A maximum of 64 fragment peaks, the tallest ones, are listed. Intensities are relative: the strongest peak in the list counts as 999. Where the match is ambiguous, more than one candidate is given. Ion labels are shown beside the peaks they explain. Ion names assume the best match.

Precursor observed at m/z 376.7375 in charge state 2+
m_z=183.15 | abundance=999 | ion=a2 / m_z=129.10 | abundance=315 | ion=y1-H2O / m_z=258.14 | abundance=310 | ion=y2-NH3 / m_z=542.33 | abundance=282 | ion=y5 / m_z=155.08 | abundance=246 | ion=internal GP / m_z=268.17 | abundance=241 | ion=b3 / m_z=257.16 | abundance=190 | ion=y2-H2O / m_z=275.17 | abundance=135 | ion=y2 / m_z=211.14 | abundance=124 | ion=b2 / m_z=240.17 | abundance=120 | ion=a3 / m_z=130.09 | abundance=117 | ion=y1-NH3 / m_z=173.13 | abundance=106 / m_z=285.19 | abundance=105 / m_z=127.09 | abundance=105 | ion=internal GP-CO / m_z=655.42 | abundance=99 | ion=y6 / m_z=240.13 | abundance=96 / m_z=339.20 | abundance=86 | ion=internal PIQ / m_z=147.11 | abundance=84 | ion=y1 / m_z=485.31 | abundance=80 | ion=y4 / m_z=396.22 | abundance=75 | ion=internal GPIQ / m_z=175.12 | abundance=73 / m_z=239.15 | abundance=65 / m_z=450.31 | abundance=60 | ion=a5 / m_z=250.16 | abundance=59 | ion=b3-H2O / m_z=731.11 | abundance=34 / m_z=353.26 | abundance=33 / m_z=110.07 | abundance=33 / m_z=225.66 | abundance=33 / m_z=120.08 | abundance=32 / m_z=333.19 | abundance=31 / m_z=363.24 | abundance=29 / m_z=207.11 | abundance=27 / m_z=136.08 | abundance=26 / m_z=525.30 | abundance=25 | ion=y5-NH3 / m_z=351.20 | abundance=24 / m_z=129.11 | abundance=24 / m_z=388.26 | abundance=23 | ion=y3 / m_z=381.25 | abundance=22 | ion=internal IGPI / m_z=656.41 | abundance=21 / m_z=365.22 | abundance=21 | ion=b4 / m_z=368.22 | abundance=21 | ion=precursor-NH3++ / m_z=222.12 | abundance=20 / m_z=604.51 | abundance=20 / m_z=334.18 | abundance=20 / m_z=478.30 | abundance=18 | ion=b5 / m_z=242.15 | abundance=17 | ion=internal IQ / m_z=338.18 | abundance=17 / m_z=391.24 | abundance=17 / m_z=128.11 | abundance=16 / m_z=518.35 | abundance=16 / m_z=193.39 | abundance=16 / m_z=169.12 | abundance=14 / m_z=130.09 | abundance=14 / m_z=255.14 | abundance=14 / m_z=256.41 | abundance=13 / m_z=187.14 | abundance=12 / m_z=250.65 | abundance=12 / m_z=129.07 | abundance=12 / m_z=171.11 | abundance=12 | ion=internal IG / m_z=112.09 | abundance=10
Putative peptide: PIGPIQK
Confidence: 99%
Not ruled out: none found
Modified residues: none | Chemical formula: C35H61N9O9 | Calculated mass: 751.4592 Da | Precursor error: +1.6 ppm | Matched intensity: 79% | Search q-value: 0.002 | Measured neutral mass: 751.460 Da | Order not fixed by the main ion series: none

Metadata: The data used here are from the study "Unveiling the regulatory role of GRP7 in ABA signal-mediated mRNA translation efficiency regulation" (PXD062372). Source species: Arabidopsis thaliana. The digestion used trypsin. Peptides were fragmented with HCD.